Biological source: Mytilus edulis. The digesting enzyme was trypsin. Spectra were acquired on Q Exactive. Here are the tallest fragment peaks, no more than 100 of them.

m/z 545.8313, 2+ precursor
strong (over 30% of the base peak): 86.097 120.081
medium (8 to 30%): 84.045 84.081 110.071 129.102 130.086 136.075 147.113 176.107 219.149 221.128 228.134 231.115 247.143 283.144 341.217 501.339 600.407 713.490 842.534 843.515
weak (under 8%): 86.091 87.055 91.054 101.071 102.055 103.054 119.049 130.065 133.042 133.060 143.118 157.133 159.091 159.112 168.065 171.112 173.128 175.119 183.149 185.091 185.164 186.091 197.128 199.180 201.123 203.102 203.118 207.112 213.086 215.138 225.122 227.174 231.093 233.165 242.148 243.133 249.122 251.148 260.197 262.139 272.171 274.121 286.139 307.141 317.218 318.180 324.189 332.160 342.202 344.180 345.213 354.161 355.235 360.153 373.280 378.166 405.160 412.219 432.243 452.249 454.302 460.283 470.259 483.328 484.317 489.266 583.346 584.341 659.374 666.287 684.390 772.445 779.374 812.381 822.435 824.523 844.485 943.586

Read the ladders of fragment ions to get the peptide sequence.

Precursor m/z 545.8313, charge 2+, neutral mass 1089.648 Da.

y ions: C-terminus first, starting mass water plus a proton (19.018):
y1 147.113: +128.095 = K
y2 260.197: +113.084 = L/I
y3 373.280: +113.083 = L/I
y4 501.339: +128.059 = Q
y5 600.407: +99.068 = V
y6 713.490: +113.083 = L/I
y7 842.534: +129.044 = E
y8 943.586: +101.052 = T
From the final y ion to the full peptide (MH+): 147.07 = F

From a start of one proton (1.007), the b ions read from the N-terminal end:
b2 249.122: +248.115 = a gap, perhaps F + T
b3 378.166: +129.044 = E

We match the spectrum to FTELVQLIK, calculated mass 1089.643 Da. These steps cannot tell L from I.

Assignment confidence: 99%
Ion assignments: y1 = 147.113 | y2 = 260.197 | y3 = 373.280 | y4 = 501.339 | y5 = 600.407 | y6 = 713.490 | y7 = 842.534 | y8 = 943.586 | b2 = 249.122 | b3 = 378.166 | y1-H2O = 129.102 | y1-NH3 = 130.086 | y4-H2O = 483.328 | y4-NH3 = 484.317 | y7-H2O = 824.523 | b2-H2O = 231.115 | b3-H2O = 360.153 | a2 = 221.128 | int(LI-CO) = 199.180 | int(EL-CO) = 215.138 | int(EL-H2O) = 225.122 | int(LI) = 227.174 | int(VQ) = 228.134 | int(QL) = 242.148 | int(EL) = 243.133 | int(ELV-H2O) = 324.189 | int(LVQ) = 341.217 | int(ELV) = 342.202 | int(TEL) = 344.180 | int(QLI) = 355.235 | int(LVQL) = 454.302 | int(ELVQ) = 470.259 | imm. E-H2O = 84.045 | imm. K-NH3 = 84.081 | imm. L/I = 86.097 | imm. Q = 101.071 | imm. E = 102.055 | imm. F = 120.081